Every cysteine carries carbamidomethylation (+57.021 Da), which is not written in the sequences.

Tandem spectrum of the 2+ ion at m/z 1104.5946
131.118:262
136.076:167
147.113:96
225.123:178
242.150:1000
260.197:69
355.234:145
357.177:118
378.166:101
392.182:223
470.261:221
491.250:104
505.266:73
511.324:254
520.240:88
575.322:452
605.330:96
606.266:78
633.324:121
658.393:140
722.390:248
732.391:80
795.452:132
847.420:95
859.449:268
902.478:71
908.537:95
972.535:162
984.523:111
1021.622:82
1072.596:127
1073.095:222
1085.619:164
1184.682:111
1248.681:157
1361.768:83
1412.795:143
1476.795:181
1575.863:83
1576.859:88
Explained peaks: 147.11 [y1 +K]; 260.20 [y2 +L]; 575.32 [y5 +PM[Oxidation]A]; 722.39 [y6 +F]; 859.45 [y7 +H]; 972.54 [y8 +L]; 1085.62 [y9 +L]; 1248.68 [y10 +Y]; 1361.77 [y11 +L]; 1476.80 [y12 +D]; 1575.86 [y13 +V]; 242.15 [b2 +LQ]; 355.23 [b3 +L]; 470.26 [b4 +D]; 633.32 [b5 +Y]; 732.39 [b6 +V]; 847.42 [b7 +D]; 511.32 [y5-CH4SO]; 658.39 [y6-CH4SO]; 795.45 [y7-CH4SO]; 908.54 [y8-CH4SO]; 1021.62 [y9-CH4SO]; 1184.68 [y10-CH4SO]; 1412.80 [y12-CH4SO]; 225.12 [b2-NH3]; 605.33 [a5]; 1072.60 [precursor-CH4SO++]; 357.18 [internal QLD]; 378.17 [internal DYV]; 392.18 [internal LDY]; 491.25 [internal LDYV]; 505.27 [internal DLYL]; 520.24 [internal QLDY]; 136.08 [Y immonium]; 1073.10 [precursor-CH4SO++ iso1]; 1576.86 [y13 iso1]
Interpretation: LQLDYVDLYLLHFPM[Oxidation]ALK
Chance of being right: 99%
PTMs: oxidation on M15 | Theoretical neutral mass: 2207.1700 Da | Mass error: +2.1 ppm | Intensity explained: 92% | Backbone bonds with an ion: 14 of 17 | Protein: Aldo-keto reductase family 1 member C4 (AKR1C4, P17516) | Residues: 106-123 | Taxon: Homo sapiens | Observed mass: 2207.175 Da | Order not fixed by the main ion series: L1-Q2, P14-A16

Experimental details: Biological source: Homo sapiens. Sample conditions: method: Q Exactive, LC-MS/MS. The enzyme used for digestion was trypsin. Peptides were fragmented with HCD.